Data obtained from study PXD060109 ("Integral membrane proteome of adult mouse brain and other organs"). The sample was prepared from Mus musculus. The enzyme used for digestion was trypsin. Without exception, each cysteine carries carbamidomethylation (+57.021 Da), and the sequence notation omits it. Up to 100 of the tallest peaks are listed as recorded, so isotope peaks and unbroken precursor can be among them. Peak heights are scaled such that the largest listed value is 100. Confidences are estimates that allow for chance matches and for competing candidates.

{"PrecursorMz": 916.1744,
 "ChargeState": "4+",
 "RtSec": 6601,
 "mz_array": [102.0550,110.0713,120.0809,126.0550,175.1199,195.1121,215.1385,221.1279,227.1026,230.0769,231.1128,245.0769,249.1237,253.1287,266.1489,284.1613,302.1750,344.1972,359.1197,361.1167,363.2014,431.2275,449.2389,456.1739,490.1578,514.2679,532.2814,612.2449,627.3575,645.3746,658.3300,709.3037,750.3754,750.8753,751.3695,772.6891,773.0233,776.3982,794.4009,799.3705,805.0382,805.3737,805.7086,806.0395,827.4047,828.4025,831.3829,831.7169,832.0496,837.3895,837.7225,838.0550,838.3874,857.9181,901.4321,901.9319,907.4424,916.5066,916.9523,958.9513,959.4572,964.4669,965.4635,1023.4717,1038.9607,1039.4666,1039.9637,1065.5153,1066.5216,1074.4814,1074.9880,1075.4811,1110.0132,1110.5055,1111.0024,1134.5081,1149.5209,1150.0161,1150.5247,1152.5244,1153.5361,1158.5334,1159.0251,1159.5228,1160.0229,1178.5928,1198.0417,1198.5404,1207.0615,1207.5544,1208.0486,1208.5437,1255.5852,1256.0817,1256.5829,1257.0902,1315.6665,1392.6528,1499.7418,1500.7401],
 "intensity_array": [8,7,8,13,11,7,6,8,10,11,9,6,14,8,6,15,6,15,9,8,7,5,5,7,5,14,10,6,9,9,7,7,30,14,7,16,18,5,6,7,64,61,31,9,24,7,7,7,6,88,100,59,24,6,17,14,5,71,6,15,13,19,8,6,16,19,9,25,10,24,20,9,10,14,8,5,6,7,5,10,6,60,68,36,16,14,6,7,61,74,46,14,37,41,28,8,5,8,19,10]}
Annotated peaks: [(837.7225, "y23+++ isotope"), (837.3895, "y23+++"), (1207.5544, "y22++ isotope"), (1159.0251, "y21++ isotope"), (805.0382, "y22+++"), (805.3737, "y22+++ isotope"), (1207.0615, "y22++"), (1158.5334, "y21++"), (838.0550, "y23+++ 2nd isotope"), (1208.0486, "y22++ 2nd isotope"), (1256.0817, "y23++ isotope"), (1255.5852, "y23++"), (1159.5228, "y21++ 2nd isotope"), (805.7086, "y22+++ 2nd isotope"), (750.3754, "y13++"), (1256.5829, "y23++ 2nd isotope"), (1065.5153, "y9+"), (1074.4814, "y19++"), (838.3874, "y23+++ 3rd isotope"), (827.4047, "y7+"), (1074.9880, "y19++ isotope"), (1039.4666, "y18++ isotope"), (964.4669, "y8+"), (1499.7418, "y13+"), (773.0233, "y21+++ isotope"), (901.4321, "y16++"), (772.6891, "y21+++"), (1038.9607, "y18++"), (1160.0229, "y21++ 3rd isotope"), (344.1972, "b3-H2O+"), (958.9513, "y17++"), (1110.5055, "y20++ isotope"), (750.8753, "y13++ isotope"), (1208.5437, "y22++ 3rd isotope"), (1178.5928, "y10+"), (901.9319, "y16++ isotope"), (249.1237, "b2+"), (959.4572, "y17++ isotope"), (230.0769, "internal-GGD"), (175.1199, "y1+"), (532.2814, "b5-H2O+"), (227.1026, "internal-EP"), (1066.5216, "y9+ isotope"), (1152.5244, "b11+"), (1500.7401, "y13+ isotope"), (1110.0132, "y20++"), (359.1197, "internal-GGDE"), (1075.4811, "y19++ 2nd isotope"), (231.1128, "b2-H2O+"), (806.0395, "y22+++ 3rd isotope"), (1039.9637, "y18++ 2nd isotope"), (102.0550, "imm(E)"), (120.0809, "imm(F)"), (965.4635, "y8+ isotope"), (221.1279, "a2+"), (1257.0902, "y23++ 3rd isotope"), (361.1167, "internal-MGGD"), (1111.0024, "y20++ 2nd isotope"), (110.0713, "imm(H)"), (828.4025, "y7+ isotope"), (363.2014, "internal-PPPA"), (1150.0161, "y21-H2O++ isotope"), (195.1121, "internal-PP"), (1198.5404, "y22-H2O++ isotope"), (658.3300, "y11++"), (1153.5361, "b11+ isotope"), (1149.5209, "y21-H2O++"), (612.2449, "internal-PPAACD"), (215.1385, "internal-TI"), (245.0769, "internal-DE"), (1023.4717, "b10+"), (266.1489, "internal-PPA"), (857.9181, "y15++"), (794.4009, "b7+"), (1198.0417, "y22-H2O++"), (449.2389, "b4+"), (1150.5247, "y21-H2O++ 2nd isotope"), (1134.5081, "b11-H2O+"), (431.2275, "b4-H2O+"), (776.3982, "b7-H2O+"), (1315.6665, "y11+")]
Potential peptides:
1. FTISTLMGGDEPPPAACDSSQPSHLTHGSTLYMR 0.99
PTMs: only the fixed ones; Chemical formula: C156H241N43O53S3; Theoretical neutral mass: 3660.6647 Da; Precursor error: +1.0 ppm; Explained intensity: 88%; Cleavages seen: 20 of 33; From protein: Solute carrier family 12 member 3 (Slc12a3, P59158); Taxon: Mus musculus; Precursor neutral mass: 3660.668 Da